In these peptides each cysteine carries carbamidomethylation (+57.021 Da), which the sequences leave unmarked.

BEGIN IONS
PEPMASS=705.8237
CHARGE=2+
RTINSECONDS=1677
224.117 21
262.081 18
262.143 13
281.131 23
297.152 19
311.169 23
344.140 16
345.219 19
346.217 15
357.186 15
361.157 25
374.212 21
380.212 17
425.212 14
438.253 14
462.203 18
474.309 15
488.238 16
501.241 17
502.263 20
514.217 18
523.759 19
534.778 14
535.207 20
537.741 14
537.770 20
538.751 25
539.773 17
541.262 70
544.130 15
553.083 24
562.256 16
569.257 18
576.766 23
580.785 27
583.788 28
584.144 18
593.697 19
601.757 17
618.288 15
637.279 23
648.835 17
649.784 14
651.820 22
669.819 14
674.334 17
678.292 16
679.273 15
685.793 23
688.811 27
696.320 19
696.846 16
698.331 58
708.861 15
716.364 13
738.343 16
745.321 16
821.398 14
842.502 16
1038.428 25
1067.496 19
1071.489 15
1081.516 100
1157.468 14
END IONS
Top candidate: GTTIDDAAGEAFDK - 30%; alternatively something unlisted - 70%
Observed mass: 1409.633 Da
Assignments: {"262.14": "y2", "462.20": "y9(2+)", "1038.43": "y10", "488.24": "b5"}

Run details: Taxonomy: Caulobacter vibrioides NA1000. Conditions of this sample: strain: NA1000; medium: PYE. Digested with trypsin. The instrument used was timsTOF Pro.